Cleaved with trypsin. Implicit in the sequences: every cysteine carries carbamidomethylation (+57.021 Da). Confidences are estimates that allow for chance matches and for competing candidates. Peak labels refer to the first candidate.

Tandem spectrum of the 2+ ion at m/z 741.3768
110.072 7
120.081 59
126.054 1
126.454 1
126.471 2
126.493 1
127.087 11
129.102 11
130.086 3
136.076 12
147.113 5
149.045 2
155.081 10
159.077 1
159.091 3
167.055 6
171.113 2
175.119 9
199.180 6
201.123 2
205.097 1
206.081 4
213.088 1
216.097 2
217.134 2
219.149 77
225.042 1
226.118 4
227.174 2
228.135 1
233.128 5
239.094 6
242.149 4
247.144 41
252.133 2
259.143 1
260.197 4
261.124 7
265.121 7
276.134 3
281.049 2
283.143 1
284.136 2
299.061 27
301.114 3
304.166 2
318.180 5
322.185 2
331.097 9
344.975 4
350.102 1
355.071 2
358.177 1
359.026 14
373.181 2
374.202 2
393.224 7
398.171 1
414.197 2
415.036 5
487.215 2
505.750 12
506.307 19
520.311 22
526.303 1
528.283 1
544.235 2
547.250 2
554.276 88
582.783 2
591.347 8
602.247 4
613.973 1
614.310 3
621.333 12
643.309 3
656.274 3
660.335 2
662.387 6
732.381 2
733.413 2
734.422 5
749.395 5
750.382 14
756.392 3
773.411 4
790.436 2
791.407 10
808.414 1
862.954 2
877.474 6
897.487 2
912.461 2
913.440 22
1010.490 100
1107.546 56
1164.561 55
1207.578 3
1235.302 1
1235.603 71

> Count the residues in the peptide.
The peptide is 13 residues long.

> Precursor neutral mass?
Take the m/z, subtract 1.00728, multiply what remains by 2, and you get 1480.739 Da.

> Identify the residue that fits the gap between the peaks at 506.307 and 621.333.
The spacing comes out at 115.026. That corresponds to aspartate (D), residue mass 115.027.

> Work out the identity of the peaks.
m/z 120.081: Imm-F
m/z 127.087: internal-GP-CO
m/z 136.076: Imm-Y
m/z 155.081: internal-GP
m/z 171.113: internal-VA
m/z 175.119: y1
m/z 219.149: a2
m/z 226.118: internal-AGP
m/z 228.135: internal-VAG
m/z 233.128: internal-PY-CO
m/z 247.144: b2
m/z 252.133: internal-GPP
m/z 261.124: internal-PY
m/z 318.180: b3
m/z 322.185: y2
m/z 358.177: internal-PPY
m/z 393.224: y3
m/z 487.215: internal-PPYE
m/z 505.750: y8++
m/z 506.307: y4
m/z 554.276: y9++
m/z 582.783: y10++
m/z 602.247: internal-PPYED
m/z 621.333: y5
m/z 750.382: y6
m/z 913.440: y7
m/z 1010.490: y8
m/z 1107.546: y9
m/z 1164.561: y10
m/z 1235.603: y11

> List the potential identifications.
FVAGPPYEDIAFR (confident)

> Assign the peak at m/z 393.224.
At m/z 393.224: y3, corresponding to the last 3 residues (AFR), charge 1+.